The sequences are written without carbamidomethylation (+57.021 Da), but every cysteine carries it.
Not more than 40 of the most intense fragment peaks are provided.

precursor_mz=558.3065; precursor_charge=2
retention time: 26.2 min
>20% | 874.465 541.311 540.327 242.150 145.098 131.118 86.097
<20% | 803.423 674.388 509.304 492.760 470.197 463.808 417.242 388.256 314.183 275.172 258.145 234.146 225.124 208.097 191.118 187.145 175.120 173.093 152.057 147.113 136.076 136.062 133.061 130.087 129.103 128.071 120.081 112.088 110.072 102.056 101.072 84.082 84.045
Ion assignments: y1 = 147.113 | y2 = 275.172 | y3 = 388.256 | y6 = 674.388 | y7 = 803.423 | y8 = 874.465 | b2 = 242.150 | y1-H2O = 129.103 | y1-NH3 = 130.087 | y2-NH3 = 258.145 | y9-H2O++ = 492.760 | b2-NH3 = 225.124 | internal TA-CO = 145.098 | internal TA = 173.093 | E-H2O immonium = 84.045 | K-NH3 immonium = 84.082 | L/I immonium = 86.097 | Q immonium = 101.072 | E immonium = 102.056
Top hit: LQAENTALQK
Confidence: high
Chemical formula: C47H82N14O17
Backbone bonds with an ion: 6 of 9
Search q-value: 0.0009
Taxon: Homo sapiens
Observed mass: 1114.598 Da
Residues whose order the peaks leave open: L1-Q2, N5-A7

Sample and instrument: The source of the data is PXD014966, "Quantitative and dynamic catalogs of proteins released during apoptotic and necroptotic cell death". The sample was sourced from Homo sapiens. Sample details: time: 3 h; method: label-free. Protease used: trypsin. Fragment ions were generated by HCD.